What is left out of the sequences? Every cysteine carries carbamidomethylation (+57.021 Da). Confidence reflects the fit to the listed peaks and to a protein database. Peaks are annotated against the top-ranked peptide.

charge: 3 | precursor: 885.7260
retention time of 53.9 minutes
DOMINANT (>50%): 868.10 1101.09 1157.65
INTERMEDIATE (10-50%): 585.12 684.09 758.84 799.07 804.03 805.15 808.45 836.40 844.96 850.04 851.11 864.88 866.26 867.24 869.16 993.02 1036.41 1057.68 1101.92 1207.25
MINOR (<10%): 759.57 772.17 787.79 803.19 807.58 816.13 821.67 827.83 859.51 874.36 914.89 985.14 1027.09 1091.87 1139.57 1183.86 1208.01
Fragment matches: 585.12 -> y5, 758.84 -> y12²⁺, 808.45 -> y13²⁺ +V, 864.88 -> y14²⁺ +L, 993.02 -> y16²⁺ +QQ, 1057.68 -> y17²⁺ +E, 1101.09 -> y18²⁺ +S, 1157.65 -> y19²⁺ +L, 772.17 -> y19³⁺, 1207.25 -> y20²⁺ +V, 805.15 -> y20³⁺, 1139.57 -> b10, 1036.41 -> b17²⁺, 1091.87 -> y18-H2O²⁺, 1027.09 -> b17-H2O²⁺
Proposed sequence: LEVLSEQQLVDCDHECDPSEPR
Conf.: 0.90
Next best: none
Mods: only the fixed ones | Molecular formula: C108H171N31O43S2 | Mass error: -1.0 ppm | Share of listed intensity explained: 52% | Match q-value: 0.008 | Measured neutral mass: 2654.156 Da

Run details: Digestion enzyme: trypsin. MS2 fragmentation method: CID. Expect fragment mass errors of up to 0.5 m/z.